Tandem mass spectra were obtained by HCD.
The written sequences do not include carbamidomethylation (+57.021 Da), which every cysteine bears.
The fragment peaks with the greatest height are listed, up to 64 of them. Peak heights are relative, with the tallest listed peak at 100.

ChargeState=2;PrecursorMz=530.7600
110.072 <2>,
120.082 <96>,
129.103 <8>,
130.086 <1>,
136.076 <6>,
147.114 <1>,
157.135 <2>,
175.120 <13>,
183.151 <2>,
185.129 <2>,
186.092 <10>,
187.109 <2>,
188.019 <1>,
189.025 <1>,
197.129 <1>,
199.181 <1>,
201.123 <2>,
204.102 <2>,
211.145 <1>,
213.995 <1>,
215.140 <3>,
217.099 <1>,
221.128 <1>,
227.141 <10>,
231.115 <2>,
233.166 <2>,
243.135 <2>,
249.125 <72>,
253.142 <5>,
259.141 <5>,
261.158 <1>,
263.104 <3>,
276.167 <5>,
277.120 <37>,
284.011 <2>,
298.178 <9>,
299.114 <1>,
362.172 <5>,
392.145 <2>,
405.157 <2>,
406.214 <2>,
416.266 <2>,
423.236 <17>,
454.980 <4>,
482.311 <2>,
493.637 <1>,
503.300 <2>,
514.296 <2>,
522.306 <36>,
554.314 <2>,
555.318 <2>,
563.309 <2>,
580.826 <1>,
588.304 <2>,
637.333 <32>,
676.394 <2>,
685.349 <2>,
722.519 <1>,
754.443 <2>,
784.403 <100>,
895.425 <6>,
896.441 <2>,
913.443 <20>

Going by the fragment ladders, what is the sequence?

A neutral mass of 1059.505 Da follows from the precursor at m/z 530.7600 with charge 2+.

y series, read from the C-terminus, beginning at water plus a proton (19.018):
y1 175.120: +156.102 = R
y2 276.167: +101.047 = T
y3 423.236: +147.069 = F
y4 522.306: +99.070 = V
y5 637.333: +115.027 = D
y6 784.403: +147.070 = F
y7 913.443: +129.040 = E
Going from the last y ion to the whole peptide (MH+): 147.07 = F

The spectrum is assigned to FEFDVFTR, calculated mass 1059.503 Da.

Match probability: 99%
Peak identities: 120.08 imm F; 175.12 y1; 249.13 a2; 253.14 y4-NH3^2; 259.14 y2-NH3; 263.10 int FD; 276.17 y2; 277.12 b2; 362.17 int FDV; 392.15 int EFD; 406.21 y3-NH3; 423.24 y3; 522.31 y4; 637.33 y5; 784.40 y6; 913.44 y7